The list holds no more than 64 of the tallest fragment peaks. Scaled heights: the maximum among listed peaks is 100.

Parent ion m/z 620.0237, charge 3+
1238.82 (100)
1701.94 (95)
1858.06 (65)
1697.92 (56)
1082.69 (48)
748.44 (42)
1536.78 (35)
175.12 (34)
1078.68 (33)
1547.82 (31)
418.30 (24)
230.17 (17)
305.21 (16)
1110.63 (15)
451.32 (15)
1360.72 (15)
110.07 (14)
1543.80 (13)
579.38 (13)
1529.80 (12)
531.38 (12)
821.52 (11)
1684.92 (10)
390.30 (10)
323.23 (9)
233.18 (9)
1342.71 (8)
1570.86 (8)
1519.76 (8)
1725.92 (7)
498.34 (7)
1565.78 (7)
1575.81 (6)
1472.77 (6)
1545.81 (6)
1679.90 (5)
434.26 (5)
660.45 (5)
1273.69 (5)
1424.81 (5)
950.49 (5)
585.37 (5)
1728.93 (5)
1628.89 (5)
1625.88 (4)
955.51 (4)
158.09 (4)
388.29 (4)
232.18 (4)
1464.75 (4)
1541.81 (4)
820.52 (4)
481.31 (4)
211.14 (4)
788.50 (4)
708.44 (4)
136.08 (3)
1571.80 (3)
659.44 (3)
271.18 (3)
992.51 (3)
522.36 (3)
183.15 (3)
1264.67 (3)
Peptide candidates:
1) (+304.21)-EK(+304.21)EDYSPLIR	almost certain
Intensity explained: 26%
Backbone bonds with an ion: 7 of 9
Stretches of unproven order: E3-D4, P7-L8
Assigned peaks: y1 +R 175.12; y4 +PLI 498.34; y5 +S 585.37; y6 +Y 748.44; y8 +ED 992.51; y9 +K(+304.21) 1424.81; b1 +(+304.21)-E 434.26; b4 +K(+304.21)ED 1110.63; b5 +Y 1273.69; b6 +S 1360.72; b8 +PL 1570.86; y1-NH3 158.09; y2-NH3 271.18; y4-NH3 481.31; b6-H2O 1342.71; prec 1858.06; imm(Y) 136.08; intact tag 305.21

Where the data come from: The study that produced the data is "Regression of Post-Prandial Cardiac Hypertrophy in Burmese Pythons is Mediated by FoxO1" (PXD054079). Sample source (organism): Python bivittatus. Conditions of this sample: material: heart ventricle tissue; mixed: pooled feeding timepoints (TMT multiplex). Cleavage enzyme: trypsin. What were the spectra measured on? Q Exactive HF-X. Fragment m/z values are singly charged equivalents where a charge could be assigned, and as recorded otherwise.